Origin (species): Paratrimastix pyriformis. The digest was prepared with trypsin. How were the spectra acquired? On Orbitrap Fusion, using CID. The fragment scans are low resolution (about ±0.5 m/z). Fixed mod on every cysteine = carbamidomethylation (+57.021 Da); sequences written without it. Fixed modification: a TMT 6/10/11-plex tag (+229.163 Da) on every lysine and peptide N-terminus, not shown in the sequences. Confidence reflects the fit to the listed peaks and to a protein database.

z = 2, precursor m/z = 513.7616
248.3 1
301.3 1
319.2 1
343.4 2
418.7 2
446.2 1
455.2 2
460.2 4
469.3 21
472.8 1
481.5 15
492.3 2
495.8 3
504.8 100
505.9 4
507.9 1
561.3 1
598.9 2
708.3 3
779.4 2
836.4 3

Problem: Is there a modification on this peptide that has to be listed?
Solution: Yes, this peptide has oxidation on M1 and oxidation on M4.

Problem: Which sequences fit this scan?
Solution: M(ox)ALM(ox)AGTA [99%]

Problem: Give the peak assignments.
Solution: prec-H2O^2 504.8 | b4 708.3 | b5 779.4 | b6 836.4

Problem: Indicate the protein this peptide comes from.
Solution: 60S ribosomal protein L10 (PAPYR_5334, A0ABQ8UHV8), residues 211 to 218.

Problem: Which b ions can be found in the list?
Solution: b4, b5 and b6.